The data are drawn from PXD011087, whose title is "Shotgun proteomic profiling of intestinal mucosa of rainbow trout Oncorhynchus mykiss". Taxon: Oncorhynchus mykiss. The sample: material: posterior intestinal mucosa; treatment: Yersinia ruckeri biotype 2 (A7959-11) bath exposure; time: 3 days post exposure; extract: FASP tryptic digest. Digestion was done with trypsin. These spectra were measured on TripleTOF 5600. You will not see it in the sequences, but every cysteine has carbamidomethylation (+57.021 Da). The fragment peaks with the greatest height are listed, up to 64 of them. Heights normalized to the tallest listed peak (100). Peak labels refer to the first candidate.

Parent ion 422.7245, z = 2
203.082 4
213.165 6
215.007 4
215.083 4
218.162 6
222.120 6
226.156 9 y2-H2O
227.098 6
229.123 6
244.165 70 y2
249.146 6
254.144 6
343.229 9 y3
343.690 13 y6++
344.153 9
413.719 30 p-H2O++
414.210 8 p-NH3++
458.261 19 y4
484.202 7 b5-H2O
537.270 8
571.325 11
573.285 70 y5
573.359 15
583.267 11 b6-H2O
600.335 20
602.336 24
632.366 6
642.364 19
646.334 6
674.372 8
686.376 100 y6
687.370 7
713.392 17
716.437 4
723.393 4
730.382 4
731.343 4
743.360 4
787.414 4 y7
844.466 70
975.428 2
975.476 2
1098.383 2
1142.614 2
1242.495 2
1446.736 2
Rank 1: GTLDDVPK
Posterior probability: 99%
Other possibilities: none
Modifications: none | Elemental formula: C36H61N9O14 | Theoretical neutral mass: 843.4338 Da | Error: +0.8 ppm | Measured neutral mass: 843.434 Da | Residues the ladder does not order: P7-K8